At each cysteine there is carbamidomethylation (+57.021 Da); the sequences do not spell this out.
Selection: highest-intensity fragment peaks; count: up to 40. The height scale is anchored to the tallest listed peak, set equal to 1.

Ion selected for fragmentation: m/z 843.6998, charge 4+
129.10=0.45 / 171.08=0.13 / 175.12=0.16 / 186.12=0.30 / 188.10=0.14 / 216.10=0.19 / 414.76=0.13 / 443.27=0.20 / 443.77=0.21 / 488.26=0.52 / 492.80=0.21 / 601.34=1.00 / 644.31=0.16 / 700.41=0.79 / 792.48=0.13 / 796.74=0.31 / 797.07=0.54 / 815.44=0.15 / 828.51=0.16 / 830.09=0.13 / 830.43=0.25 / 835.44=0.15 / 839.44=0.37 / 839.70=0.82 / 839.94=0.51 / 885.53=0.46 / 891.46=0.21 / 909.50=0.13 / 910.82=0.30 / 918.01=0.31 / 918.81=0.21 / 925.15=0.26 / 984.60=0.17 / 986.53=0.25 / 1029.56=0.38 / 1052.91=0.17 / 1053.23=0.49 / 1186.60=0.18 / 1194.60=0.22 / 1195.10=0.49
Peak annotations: 175.12 -> y1, 488.26 -> y4, 601.34 -> y5, 700.41 -> y6, 828.51 -> y7, 414.76 -> y7++, 885.53 -> y8, 443.27 -> y8++, 984.60 -> y9, 492.80 -> y9++, 918.01 -> y16++, 815.44 -> y21+++, 1052.91 -> y27+++, 216.10 -> b2, 644.31 -> b11++, 1194.60 -> b20++, 796.74 -> b20+++, 891.46 -> b23+++, 909.50 -> y16-NH3++, 188.10 -> a2, 839.44 -> parent-NH3++++, 186.12 -> int(GK), 443.77 -> y8++ M+1, 797.07 -> b20+++ M+1, 839.70 -> parent-NH3++++ M+1, 839.94 -> parent-NH3++++ M+2, 1195.10 -> b20++ M+1
Top hit: NTAKLDRETEELHHDRVTLEVGKVIQQGR
Match probability: 90%
Other contenders: none
Molecular formula: C142H239N47O48; Share of listed intensity explained: 73%; Cleavages seen: 11 of 28

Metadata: Material from Homo sapiens was analysed. Sample details: clinical group: histologically normal; time: fetal; material: ovary; extract: basic reversed-phase peptide fractionation; method: basic reversed-phase fractionation, LTQ Orbitrap Elite; fraction: 12. The proteins underwent trypsin digestion. The spectra were recorded with HCD fragmentation.